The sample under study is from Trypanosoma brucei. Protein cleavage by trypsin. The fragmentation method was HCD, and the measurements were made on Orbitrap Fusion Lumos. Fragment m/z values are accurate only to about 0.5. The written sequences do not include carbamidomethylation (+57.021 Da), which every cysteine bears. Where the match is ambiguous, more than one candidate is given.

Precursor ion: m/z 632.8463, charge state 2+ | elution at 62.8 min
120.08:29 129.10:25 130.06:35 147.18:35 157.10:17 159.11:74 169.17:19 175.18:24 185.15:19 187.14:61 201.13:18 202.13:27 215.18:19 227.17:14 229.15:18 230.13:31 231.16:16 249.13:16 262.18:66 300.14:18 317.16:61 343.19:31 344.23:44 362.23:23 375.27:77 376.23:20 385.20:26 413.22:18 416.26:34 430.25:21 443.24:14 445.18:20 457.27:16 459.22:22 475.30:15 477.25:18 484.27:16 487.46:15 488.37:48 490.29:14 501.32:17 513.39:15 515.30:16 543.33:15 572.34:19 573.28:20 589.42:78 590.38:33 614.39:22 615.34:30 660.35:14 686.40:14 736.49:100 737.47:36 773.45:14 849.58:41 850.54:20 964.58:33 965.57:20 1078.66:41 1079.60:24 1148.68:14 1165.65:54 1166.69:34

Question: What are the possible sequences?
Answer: VSNDLFTILDK - 99%

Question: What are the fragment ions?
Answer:
y6	736.49
y5	589.42
y3	375.27
a2	159.11
y2	262.18
b2	187.14
y10	1165.65
y4	488.37
y7	849.58
y9	1078.66
y6 isotope	737.47
y1	147.18
b4	416.26
y10 isotope	1166.69
y8	964.58
y5 isotope	590.38
imm(F)	120.08
y1-H2O	129.10
y9 isotope	1079.60
y8 isotope	965.57
y3 isotope	376.23
y7 isotope	850.54
b2-H2O	169.17
y5-NH3	572.34
a5	501.32
y10-NH3	1148.68

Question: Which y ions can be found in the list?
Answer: y1, y2, y3, y4, y5, y6, y7, y8, y9 and y10.